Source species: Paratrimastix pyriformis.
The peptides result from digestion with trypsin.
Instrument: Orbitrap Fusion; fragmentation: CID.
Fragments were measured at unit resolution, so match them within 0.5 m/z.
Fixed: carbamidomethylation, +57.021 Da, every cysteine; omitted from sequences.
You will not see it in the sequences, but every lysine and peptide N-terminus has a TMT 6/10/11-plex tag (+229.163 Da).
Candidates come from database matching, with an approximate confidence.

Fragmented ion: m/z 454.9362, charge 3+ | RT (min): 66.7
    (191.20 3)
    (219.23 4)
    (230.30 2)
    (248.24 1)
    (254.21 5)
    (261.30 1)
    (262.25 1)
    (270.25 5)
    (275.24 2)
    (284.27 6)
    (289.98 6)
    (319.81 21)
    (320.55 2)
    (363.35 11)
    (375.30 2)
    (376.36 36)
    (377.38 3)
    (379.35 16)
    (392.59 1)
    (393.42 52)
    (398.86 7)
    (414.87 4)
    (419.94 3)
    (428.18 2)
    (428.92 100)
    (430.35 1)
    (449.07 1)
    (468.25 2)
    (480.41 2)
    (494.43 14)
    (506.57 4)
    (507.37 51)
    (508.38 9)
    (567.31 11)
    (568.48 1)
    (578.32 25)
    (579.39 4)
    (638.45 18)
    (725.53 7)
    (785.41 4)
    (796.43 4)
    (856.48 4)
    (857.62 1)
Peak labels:
m/z 254.21: y2^2
m/z 284.27: b3^2
m/z 319.81: b4^2
m/z 363.35: y4^2
m/z 376.36: y1
m/z 377.38: y1 13C
m/z 393.42: b5^2
m/z 398.86: y5^2
m/z 428.92: b6^2
m/z 468.25: b2
m/z 494.43: b7^2
m/z 507.37: y2
m/z 508.38: y2 13C
m/z 567.31: b3
m/z 568.48: b3 13C
m/z 578.32: y3
m/z 579.39: y3 13C
m/z 638.45: b4
m/z 725.53: y4
m/z 785.41: b5
m/z 796.43: y5
m/z 856.48: b6
m/z 857.62: b6 13C
Hits: {"HTVAFAMK": 0.99}
Modified residues: only the fixed ones
Theoretical neutral mass: 1361.7895 Da
Error: -2.0 ppm
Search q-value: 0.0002
Protein: Ribosomal protein L28 (PAPYR_7201, A0ABQ8UG46)
Taxon: Paratrimastix pyriformis
Precursor neutral mass: 1361.787 Da
Order taken from the database: H1-T2